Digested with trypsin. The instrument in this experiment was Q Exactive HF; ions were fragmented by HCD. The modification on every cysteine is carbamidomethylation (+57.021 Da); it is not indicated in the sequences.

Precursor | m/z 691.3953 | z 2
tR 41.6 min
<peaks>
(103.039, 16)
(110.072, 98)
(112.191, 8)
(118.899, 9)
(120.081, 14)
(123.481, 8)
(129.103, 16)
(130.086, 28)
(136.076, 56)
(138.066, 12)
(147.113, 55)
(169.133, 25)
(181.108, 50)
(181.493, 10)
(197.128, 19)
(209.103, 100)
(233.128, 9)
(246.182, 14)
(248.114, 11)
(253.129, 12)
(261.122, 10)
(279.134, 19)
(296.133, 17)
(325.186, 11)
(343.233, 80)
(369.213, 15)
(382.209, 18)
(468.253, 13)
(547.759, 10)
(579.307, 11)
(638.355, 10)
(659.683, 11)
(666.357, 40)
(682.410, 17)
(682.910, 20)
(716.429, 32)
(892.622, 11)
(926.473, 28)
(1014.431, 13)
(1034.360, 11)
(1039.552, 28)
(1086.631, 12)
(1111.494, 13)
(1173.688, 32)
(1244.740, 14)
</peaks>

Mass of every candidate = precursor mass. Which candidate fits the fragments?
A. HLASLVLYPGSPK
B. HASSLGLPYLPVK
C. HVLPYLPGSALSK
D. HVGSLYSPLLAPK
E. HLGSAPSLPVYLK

Candidate B, HASSLGLPYLPVK. b and y ions matched: 2 for A, 12 for B, 2 for C, 2 for D and 3 for E.

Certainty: secure, 99%
Fragment annotation: 209.103 b2, 110.072 imm H, 343.233 y3, 136.076 imm Y, 147.113 y1, 181.108 a2, 666.357 b7, 716.429 y6, 1173.688 y11, 926.473 b9, 130.086 y1-17, 1039.552 b10, 169.133 PV-28 internal, 197.128 PV internal, 382.209 b8^2, 296.133 b3, 129.103 y1-18, 246.182 y2, 1244.740 y12, 261.122 PY internal, 233.128 PY-28 internal